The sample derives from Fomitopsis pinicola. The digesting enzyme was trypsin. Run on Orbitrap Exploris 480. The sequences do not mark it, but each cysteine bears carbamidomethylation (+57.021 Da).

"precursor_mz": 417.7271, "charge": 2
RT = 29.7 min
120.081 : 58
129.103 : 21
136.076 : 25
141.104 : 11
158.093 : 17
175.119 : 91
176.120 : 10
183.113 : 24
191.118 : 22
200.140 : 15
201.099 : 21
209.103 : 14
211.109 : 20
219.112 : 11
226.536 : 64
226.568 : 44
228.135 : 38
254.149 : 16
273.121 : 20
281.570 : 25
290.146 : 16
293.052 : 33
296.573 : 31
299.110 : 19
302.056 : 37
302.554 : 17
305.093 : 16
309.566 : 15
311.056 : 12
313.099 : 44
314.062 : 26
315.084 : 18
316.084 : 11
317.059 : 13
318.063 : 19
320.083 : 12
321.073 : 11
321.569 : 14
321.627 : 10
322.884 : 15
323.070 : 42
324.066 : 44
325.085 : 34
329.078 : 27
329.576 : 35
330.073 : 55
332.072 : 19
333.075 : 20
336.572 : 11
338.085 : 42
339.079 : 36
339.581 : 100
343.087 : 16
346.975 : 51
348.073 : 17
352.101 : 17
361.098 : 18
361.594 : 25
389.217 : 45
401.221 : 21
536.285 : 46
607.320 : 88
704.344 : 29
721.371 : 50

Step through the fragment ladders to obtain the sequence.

Precursor at m/z 417.7271 and 2+, hence neutral mass 833.440 Da.

y series, read from the C-terminus, beginning at water plus a proton (19.018):
y1 175.119: +156.101 = R
y2 290.146: +115.027 = D
y3 389.217: +99.071 = V
y4 536.285: +147.068 = F
y5 607.320: +71.035 = A
y6 721.371: +114.051 = N
Gap between the last y ion and the whole peptide (MH+): 113.08 = L/I

The matched peptide reads LNAFVDR and has a calculated mass of 833.440 Da. The masses do not tell L from I, so that choice is not read from the ladders.

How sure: 99%
Matched peaks:
imm. F: 120.081
y(1)-17: 158.093
y(1): 175.119
y(1)+i: 176.120
a(2): 200.140
b(2)-17: 211.109
b(2): 228.135
y(2)-17: 273.121
y(2): 290.146
y(3): 389.217
y(4): 536.285
y(5): 607.320
y(6)-17: 704.344
y(6): 721.371